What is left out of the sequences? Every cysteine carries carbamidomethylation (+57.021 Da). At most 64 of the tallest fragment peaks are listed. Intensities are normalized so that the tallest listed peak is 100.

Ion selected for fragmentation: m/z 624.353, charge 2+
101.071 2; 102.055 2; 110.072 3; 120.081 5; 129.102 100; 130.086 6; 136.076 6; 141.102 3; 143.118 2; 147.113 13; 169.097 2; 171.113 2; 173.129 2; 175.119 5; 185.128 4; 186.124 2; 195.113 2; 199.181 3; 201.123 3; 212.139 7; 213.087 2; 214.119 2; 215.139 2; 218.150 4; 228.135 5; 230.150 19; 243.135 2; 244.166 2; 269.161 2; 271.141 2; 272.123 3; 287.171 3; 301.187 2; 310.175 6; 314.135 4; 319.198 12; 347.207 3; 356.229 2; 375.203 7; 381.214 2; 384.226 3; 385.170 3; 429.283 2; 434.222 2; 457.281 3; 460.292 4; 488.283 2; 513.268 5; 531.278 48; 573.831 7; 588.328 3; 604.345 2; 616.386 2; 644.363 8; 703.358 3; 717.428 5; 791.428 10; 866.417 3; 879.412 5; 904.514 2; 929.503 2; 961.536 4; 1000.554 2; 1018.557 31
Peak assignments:
147.11 → y1
218.15 → y2
319.20 → y3
434.22 → y4
531.28 → y5
644.36 → y6
791.43 → y7
904.51 → y8
961.54 → y9
1018.56 → y10
573.83 → y11^2+
230.15 → b2
287.17 → b3
457.28 → b5
604.35 → b6
717.43 → b7
929.50 → b9
129.10 → y1-H2O
130.09 → y1-NH3
201.12 → y2-NH3
301.19 → y3-H2O
513.27 → y5-H2O
1000.55 → y10-H2O
212.14 → b2-H2O
269.16 → b3-H2O
429.28 → a5
143.12 → int GL-CO
171.11 → int GL
186.12 → int KG
213.09 → int PD
228.14 → int GGL
314.14 → int PDT
356.23 → int KGGL
375.20 → int GGLF
385.17 → int PDTA
120.08 → F immonium
Ranked matches:
* TKGGLFIPDTAK | 99%
Modified residues: none; Explained intensity: 81%; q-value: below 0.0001; Protein: Co-chaperonin GroES (groES, Q1D2S2); Residues: 21-32; Protein's organism: Myxococcus xanthus; Observed mass: 1246.691 Da

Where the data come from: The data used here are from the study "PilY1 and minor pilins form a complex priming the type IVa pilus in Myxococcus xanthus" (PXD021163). Origin (species): Myxococcus xanthus DK 1622. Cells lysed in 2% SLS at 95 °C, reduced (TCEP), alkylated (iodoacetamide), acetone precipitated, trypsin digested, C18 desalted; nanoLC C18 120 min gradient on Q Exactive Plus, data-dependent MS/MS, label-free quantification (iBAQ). Sample details: strain: DK1622 derivative. Digestion enzyme: trypsin.